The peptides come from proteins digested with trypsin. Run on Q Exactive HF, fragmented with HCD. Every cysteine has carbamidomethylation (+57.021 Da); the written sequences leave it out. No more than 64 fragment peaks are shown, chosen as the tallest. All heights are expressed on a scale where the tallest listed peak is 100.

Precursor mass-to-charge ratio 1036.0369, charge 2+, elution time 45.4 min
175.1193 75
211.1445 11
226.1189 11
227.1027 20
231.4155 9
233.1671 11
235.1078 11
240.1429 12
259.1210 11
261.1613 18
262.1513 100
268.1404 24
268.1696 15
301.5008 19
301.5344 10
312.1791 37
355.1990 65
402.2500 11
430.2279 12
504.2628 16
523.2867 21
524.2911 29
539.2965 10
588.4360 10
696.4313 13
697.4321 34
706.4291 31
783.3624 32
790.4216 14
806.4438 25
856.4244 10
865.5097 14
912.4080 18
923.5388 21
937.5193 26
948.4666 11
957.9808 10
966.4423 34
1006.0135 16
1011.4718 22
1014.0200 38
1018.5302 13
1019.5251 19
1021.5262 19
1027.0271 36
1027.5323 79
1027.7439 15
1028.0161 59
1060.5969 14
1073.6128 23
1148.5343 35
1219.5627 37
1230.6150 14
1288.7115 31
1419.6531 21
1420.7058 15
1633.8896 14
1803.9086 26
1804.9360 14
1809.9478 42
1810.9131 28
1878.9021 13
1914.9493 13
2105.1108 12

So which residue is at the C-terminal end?
R = arginine.

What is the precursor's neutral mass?
2070.059 Da, i.e. (m/z − 1.00728) × 2.

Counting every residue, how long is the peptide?
Length: 18 residues.

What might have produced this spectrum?
[Gln->pyro-Glu]-QRGITISIAHVEYQTESR, 0.99

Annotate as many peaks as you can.
175.1193 -> y1; 240.1429 -> a2; 262.1513 -> y2; 268.1404 -> b2; 539.2965 -> b5; 783.3624 -> y6; 790.4216 -> b14²⁺; 912.4080 -> y7; 923.5388 -> b9; 1011.4718 -> y8; 1027.0271 -> p-H2O²⁺; 1027.5323 -> p-NH3²⁺; 1060.5969 -> b10; 1148.5343 -> y9; 1219.5627 -> y10; 1288.7115 -> b12; 1803.9086 -> y16; 1809.9478 -> b16; 1878.9021 -> b17-H2O